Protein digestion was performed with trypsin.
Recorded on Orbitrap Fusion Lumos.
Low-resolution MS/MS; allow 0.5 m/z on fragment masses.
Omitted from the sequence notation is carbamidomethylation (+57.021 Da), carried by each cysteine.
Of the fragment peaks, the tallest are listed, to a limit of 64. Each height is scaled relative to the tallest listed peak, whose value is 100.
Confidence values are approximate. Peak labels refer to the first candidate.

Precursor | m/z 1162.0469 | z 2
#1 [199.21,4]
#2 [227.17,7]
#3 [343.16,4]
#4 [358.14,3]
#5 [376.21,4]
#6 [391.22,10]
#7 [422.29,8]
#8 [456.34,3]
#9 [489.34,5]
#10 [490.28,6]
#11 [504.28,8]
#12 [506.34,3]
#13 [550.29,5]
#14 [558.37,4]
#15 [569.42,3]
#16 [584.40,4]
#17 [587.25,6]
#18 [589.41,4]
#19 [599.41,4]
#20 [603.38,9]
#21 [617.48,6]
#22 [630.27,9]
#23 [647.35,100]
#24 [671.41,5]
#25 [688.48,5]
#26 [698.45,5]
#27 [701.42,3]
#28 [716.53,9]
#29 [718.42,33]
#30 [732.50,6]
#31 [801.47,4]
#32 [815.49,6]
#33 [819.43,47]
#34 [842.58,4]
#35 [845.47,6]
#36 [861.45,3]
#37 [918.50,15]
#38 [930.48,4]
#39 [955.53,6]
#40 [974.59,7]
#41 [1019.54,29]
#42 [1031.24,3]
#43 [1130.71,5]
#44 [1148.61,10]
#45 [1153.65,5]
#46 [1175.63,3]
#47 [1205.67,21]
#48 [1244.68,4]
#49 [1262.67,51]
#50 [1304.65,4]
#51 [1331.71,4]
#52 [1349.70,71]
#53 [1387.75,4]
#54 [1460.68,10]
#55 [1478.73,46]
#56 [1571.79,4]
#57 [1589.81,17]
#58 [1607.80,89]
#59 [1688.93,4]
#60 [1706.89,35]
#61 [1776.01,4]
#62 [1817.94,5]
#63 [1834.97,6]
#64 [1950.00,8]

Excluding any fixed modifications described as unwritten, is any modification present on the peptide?
Nope.

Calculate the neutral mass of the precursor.
Computed: 2322.079 Da. Method: (m/z − 1.00728) × 2.

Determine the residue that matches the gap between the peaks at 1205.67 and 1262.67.
That is a gap of 57.00, so it matches glycine (G) (residue mass 57.02).

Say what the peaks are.
a2 at 199.21, b2 at 227.17, y3 at 422.29, b4 at 489.34, y5 at 550.29, a5 at 589.41, b5-H2O at 599.41, y12(2+) at 603.38, b5 at 617.48, y6-NH3 at 630.27, y6 at 647.35, a6 at 688.48, b6-H2O at 698.45, y7-NH3 at 701.42, b6 at 716.53, y7 at 718.42, y8-H2O at 801.47, y8 at 819.43, b7 at 845.47, y9 at 918.50, b8 at 974.59, y10 at 1019.54, y11-H2O at 1130.71, y11 at 1148.61, b11 at 1175.63, y12 at 1205.67, y13-H2O at 1244.68, y13 at 1262.67, b12 at 1304.65, y14-H2O at 1331.71, y14 at 1349.70, b13-H2O at 1387.75, y15-H2O at 1460.68, y15 at 1478.73, y16-H2O at 1589.81, y16 at 1607.80, y17-H2O at 1688.93, y17 at 1706.89, y18-NH3 at 1817.94, y18 at 1834.97, y19 at 1950.00

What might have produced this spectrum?
1) ILFDQVEESGGETVTAPGASCR, almost certain, 99%

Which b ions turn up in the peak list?
b2, b4, b5, b6, b7, b8, b11 and b12.

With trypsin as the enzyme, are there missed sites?
Missed sites: 0.

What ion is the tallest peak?
m/z 647.35, ion y6, the last 6 residues (PGASCR), charge 1+.